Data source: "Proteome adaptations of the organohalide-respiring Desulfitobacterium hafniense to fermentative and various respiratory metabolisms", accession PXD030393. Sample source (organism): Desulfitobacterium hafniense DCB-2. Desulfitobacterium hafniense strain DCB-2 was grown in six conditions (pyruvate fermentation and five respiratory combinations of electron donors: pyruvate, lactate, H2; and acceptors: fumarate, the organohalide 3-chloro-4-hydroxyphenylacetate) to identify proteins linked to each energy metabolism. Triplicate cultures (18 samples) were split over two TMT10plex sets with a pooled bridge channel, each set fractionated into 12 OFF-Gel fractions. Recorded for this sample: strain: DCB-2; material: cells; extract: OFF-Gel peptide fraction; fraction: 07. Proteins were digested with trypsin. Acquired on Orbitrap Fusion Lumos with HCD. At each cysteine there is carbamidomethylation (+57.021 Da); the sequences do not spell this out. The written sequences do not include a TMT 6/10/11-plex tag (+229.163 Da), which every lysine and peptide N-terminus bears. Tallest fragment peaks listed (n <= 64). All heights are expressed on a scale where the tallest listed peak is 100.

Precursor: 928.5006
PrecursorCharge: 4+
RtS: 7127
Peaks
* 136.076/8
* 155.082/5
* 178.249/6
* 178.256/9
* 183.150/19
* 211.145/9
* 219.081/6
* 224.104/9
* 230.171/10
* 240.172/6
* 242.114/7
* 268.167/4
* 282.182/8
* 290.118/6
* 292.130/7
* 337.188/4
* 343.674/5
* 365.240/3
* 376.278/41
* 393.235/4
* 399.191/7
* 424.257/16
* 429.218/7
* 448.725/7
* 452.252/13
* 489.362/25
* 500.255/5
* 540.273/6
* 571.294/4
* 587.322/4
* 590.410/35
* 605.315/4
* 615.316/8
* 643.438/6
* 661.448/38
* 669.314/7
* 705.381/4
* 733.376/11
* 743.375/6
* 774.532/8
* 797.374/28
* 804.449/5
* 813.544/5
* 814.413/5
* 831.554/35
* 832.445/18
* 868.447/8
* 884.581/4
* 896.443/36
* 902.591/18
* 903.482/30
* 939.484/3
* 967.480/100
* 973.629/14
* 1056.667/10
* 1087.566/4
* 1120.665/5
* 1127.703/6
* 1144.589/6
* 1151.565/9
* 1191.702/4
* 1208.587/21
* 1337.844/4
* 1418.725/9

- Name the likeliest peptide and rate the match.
  1. YM[Oxidation]EQVAPSGPIYQAGTLSGNPLAM[Oxidation]AAGLATLK: 99%

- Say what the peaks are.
  376.278 y1, 489.362 y2, 590.410 y3, 661.448 y4, 774.532 y5, 831.554 y6, 902.591 y7, 973.629 y8, 1120.665 y9, 1191.702 y10, 393.235 b1, 540.273 b2, 669.314 b3, 797.374 b4, 896.443 b5, 967.480 b6, 1151.565 b8, 1208.587 b9, 1418.725 b11, 643.438 y4-H2O, 813.544 y6-H2O, 884.581 y7-H2O, 1056.667 y9-CH4SO, 1127.703 y10-CH4SO, 1337.844 y12-CH4SO, 605.315 b3-CH4SO, 733.376 b4-CH4SO, 832.445 b5-CH4SO, 903.482 b6-CH4SO, 1087.566 b8-CH4SO, 1144.589 b9-CH4SO, 365.240 a1, 868.447 a5, 939.484 a6, 155.082 int GP, 183.150 int PI-CO, 211.145 int PI, 219.081 int AM[Oxidation], 224.104 int PSG-H2O, 242.114 int PSG, 268.167 int VAP, 282.182 int PLA, 290.118 int AM[Oxidation]A, 292.130 int YQ, 429.218 int PLAM[Oxidation], 452.252 int PSGPI, 500.255 int PLAM[Oxidation]A, 571.294 int PLAM[Oxidation]AA, 615.316 int PSGPIY, 136.076 immonium Y, 230.171 intact tag

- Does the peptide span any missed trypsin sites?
  No missed sites.

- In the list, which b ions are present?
  b1, b2, b3, b4, b5, b6, b8, b9 and b11.

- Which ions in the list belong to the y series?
  y1, y2, y3, y4, y5, y6, y7, y8, y9 and y10.